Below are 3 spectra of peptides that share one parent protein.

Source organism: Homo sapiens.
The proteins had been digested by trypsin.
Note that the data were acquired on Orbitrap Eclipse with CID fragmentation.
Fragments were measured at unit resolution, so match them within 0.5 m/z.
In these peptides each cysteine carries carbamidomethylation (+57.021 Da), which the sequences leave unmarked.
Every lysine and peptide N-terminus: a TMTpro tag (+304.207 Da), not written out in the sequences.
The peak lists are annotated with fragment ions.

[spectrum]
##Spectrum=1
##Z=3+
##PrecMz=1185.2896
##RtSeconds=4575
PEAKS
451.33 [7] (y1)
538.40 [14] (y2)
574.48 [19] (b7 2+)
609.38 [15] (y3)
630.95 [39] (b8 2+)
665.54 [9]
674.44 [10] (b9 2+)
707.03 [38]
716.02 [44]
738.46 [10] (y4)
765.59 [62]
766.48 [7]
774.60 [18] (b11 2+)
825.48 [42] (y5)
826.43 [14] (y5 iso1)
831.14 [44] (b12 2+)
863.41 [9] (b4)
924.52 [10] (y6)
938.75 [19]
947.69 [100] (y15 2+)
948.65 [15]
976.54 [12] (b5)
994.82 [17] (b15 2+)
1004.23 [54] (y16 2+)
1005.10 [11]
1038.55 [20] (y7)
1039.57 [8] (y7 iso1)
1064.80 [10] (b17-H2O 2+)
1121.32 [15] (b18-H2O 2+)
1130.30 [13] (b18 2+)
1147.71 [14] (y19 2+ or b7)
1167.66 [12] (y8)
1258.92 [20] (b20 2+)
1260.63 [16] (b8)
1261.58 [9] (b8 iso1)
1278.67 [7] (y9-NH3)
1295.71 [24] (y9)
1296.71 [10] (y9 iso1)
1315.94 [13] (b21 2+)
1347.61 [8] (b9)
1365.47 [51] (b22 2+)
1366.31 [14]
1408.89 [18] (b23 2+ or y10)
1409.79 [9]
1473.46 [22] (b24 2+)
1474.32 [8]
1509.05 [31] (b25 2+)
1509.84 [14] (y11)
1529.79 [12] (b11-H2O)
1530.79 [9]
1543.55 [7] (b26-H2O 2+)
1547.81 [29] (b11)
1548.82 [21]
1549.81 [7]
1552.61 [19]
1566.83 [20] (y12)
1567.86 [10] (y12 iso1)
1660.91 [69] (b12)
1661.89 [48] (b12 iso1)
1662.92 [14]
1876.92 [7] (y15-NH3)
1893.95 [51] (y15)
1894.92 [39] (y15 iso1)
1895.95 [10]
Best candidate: EHEYLGNLSTVLPTEGTLQENVSEASK
Chance of being right: 0.98

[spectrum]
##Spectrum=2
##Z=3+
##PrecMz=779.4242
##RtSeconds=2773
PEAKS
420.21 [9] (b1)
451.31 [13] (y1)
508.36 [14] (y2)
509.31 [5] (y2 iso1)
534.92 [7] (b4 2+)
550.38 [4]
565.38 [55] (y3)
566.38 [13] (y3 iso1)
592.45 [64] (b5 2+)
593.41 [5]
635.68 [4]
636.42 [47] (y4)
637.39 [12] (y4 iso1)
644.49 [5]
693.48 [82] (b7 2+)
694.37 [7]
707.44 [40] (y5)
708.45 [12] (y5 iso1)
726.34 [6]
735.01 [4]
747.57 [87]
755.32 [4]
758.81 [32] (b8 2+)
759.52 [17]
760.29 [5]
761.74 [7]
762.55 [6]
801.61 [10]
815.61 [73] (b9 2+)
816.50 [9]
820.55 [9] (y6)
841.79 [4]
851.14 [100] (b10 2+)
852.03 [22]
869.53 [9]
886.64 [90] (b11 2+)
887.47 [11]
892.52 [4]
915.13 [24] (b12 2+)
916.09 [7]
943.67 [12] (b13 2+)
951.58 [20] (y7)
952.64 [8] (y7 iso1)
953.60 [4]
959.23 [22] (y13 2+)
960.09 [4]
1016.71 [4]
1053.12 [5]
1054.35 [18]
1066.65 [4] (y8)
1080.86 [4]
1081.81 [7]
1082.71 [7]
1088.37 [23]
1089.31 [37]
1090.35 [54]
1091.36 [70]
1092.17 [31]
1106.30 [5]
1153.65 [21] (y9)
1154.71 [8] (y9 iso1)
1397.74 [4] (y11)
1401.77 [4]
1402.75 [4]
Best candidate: DSKEDSDMLAAGGK
Chance of being right: 0.99

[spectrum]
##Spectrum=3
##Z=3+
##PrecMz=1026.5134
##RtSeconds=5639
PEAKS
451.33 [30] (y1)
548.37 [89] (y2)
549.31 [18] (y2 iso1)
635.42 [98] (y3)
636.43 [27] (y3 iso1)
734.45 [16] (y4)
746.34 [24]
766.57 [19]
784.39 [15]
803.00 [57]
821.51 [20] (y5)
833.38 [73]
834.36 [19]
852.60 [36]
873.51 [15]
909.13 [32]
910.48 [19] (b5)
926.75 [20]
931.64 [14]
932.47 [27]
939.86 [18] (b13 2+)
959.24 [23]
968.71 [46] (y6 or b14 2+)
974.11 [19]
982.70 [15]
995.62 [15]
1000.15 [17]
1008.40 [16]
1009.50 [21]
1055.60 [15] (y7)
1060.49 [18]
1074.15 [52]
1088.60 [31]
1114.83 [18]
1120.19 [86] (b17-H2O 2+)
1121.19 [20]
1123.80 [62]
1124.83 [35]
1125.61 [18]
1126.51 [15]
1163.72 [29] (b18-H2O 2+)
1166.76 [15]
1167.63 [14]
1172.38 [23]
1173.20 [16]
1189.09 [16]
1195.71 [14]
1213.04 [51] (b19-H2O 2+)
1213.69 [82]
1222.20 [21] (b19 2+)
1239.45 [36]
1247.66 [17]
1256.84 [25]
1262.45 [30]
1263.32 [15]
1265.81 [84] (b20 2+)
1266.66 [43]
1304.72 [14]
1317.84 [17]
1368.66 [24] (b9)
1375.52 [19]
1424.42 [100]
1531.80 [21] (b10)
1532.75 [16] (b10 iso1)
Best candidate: DLTEFSELEYSEMGSSFSVSPK
Chance of being right: 0.99

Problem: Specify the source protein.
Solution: Reticulon-4 (RTN4, Q9NQC3).

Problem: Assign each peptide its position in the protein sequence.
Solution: EHEYLGNLSTVLPTEGTLQENVSEASK (248-274), DLTEFSELEYSEMGSSFSVSPK (288-309), DSKEDSDMLAAGGK (398-411).

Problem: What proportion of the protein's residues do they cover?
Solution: They cover 63 of 1192 residues (5%).